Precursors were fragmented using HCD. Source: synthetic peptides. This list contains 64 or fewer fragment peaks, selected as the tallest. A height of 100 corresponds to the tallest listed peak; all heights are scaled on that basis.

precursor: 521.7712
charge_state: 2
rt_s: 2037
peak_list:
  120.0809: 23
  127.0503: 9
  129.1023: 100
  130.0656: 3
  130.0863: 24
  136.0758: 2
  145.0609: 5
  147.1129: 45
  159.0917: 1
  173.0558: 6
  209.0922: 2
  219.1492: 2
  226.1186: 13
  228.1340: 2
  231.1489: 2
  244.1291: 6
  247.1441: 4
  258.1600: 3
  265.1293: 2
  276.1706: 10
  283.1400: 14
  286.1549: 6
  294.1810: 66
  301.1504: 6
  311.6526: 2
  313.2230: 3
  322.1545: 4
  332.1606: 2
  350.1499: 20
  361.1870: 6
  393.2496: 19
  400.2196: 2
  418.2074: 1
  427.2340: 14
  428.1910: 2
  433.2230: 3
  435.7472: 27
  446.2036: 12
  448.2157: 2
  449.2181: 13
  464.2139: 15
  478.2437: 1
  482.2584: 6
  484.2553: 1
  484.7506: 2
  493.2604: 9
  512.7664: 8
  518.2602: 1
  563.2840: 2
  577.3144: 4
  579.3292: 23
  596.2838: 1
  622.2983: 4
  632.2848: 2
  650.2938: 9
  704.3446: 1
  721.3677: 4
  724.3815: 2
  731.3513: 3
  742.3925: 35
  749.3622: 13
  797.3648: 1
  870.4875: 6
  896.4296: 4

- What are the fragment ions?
  147.1129 y1 +K; 294.1810 y2 +F; 393.2496 y3 +V; 579.3292 y4 +W; 742.3925 y5 +Y; 870.4875 y6 +K; 435.7472 y6++; 493.2604 y7++ +D; 173.0558 b2 +GD; 301.1504 b3 +K; 464.2139 b4 +Y; 650.2938 b5 +W; 749.3622 b6 +V; 896.4296 b7 +F; 129.1023 y1-H2O; 130.0863 y1-NH3; 276.1706 y2-H2O; 427.2340 y6-NH3++; 484.2553 y7-H2O++; 484.7506 y7-NH3++; 283.1400 b3-H2O; 446.2036 b4-H2O; 632.2848 b5-H2O; 731.3513 b6-H2O; 145.0609 a2; 622.2983 a5; 721.3677 a6; 512.7664 prec-H2O++; 219.1492 VF-CO internal; 244.1291 DK internal; 247.1441 VF internal; 258.1600 WV-CO internal; 286.1549 WV internal; 322.1545 YW-CO internal; 350.1499 YW internal; 433.2230 WVF internal; 449.2181 YWV internal; 478.2437 KYW internal; 577.3144 KYWV internal; 596.2838 YWVF internal; 120.0809 immonium F; 136.0758 immonium Y; 159.0917 immonium W

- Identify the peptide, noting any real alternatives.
  GDKYWVFK (high, 99%)